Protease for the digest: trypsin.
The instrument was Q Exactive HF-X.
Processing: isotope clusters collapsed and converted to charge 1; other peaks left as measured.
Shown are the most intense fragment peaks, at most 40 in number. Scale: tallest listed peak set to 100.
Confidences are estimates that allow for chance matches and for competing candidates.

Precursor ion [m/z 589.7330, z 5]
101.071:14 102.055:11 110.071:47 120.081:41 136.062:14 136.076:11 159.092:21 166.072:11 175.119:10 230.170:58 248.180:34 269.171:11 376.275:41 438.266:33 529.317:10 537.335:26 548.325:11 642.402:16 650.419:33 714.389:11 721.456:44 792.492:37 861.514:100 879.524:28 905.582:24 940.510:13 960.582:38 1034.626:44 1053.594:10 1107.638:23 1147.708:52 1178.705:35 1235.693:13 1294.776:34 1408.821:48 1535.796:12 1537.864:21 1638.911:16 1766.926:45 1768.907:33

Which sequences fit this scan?
(+229.16)-AHVLAASVEQATENFLEK(+229.16)GDK(+229.16)
Confidence in the match: 0.99

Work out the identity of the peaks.
376.275 y1, 548.325 y3, 905.582 y4, 1034.626 y5, 1147.708 y6, 1294.776 y7, 1408.821 y8, 1537.864 y9, 1638.911 y10, 438.266 b2, 537.335 b3, 269.171 b3^2, 650.419 b4, 721.456 b5, 792.492 b6, 879.524 b7, 1107.638 b9, 1235.693 b10, 861.514 b7-18, 960.582 b8-18, 101.071 imm Q, 102.055 imm E, 110.071 imm H, 120.081 imm F, 230.170 whole tag

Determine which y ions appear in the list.
y1, y3, y4, y5, y6, y7, y8, y9 and y10.

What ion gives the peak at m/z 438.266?
The ion observed at m/z 438.266 is b2. It represents the first 2 residues (AH), charge 1+.

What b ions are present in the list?
b2, b3, b4, b5, b6, b7, b9 and b10.

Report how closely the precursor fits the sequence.
Theory gives m/z 589.7328; the error is then +0.4 ppm.